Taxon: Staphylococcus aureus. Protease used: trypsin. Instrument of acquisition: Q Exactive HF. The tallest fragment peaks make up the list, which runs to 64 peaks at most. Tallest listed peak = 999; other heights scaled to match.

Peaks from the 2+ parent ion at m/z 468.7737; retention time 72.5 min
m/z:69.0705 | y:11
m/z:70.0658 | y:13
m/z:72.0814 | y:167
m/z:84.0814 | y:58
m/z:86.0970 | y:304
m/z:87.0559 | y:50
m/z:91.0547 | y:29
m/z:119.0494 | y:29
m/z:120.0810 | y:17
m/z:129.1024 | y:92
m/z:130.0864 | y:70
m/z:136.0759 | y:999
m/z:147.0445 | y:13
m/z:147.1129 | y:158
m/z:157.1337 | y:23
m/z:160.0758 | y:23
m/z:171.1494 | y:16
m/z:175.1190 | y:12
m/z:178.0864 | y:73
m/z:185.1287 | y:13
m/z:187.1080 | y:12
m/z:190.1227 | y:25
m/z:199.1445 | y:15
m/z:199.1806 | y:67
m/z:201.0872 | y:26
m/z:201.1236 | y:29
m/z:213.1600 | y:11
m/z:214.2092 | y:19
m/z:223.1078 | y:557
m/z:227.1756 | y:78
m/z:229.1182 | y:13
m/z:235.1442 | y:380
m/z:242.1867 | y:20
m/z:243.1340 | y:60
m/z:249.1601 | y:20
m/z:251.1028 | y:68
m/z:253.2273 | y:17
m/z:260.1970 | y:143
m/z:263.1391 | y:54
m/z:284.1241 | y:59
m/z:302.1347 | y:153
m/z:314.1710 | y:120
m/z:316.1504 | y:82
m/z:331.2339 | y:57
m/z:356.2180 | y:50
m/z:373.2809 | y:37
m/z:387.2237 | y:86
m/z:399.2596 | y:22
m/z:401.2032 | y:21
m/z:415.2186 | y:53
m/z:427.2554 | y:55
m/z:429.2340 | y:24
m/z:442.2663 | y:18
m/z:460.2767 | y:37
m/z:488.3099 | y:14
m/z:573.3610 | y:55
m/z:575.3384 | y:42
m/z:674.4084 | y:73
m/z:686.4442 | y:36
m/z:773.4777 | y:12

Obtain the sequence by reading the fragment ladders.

The neutral mass calculated from the precursor m/z 468.7737 and charge 2+ is 935.533 Da.

Here is the y series, read from the C-terminus and starting from water plus a proton (19.018):
y1 147.1129: +128.0951 = K
y2 260.1970: +113.0841 = L/I
y3 331.2339: +71.0369 = A
y4 460.2767: +129.0428 = E
y5 573.3610: +113.0843 = L/I
y6 686.4442: +113.0832 = L/I
Remaining mass between the last y ion and MH+: 250.10 = a gap consistent with S + Y

Putting the steps together: [250.10 Da]LLEALK. This is not a full sequence. Any L could be I.

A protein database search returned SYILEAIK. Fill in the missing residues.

- SY: calculated 250.095, observed 250.10
Total: 935.533 Da calculated, 935.533 Da from the precursor.

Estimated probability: 98%
Matched peaks: y1 at 147.1129, y2 at 260.1970, y3 at 331.2339, y4 at 460.2767, y5 at 573.3610, y6 at 686.4442, b2 at 251.1028, y1-H2O at 129.1024, y1-NH3 at 130.0864, y2-H2O at 242.1867, y4-H2O at 442.2663, a2 at 223.1078, AI-CO internal at 157.1337, AI internal at 185.1287, IL-CO internal at 199.1806, EA internal at 201.0872, IL internal at 227.1756, LE internal at 243.1340, LEA internal at 314.1710, ILE internal at 356.2180, ILEA internal at 427.2554, imm K-NH3 at 84.0814, imm L/I at 86.0970, imm Y at 136.0759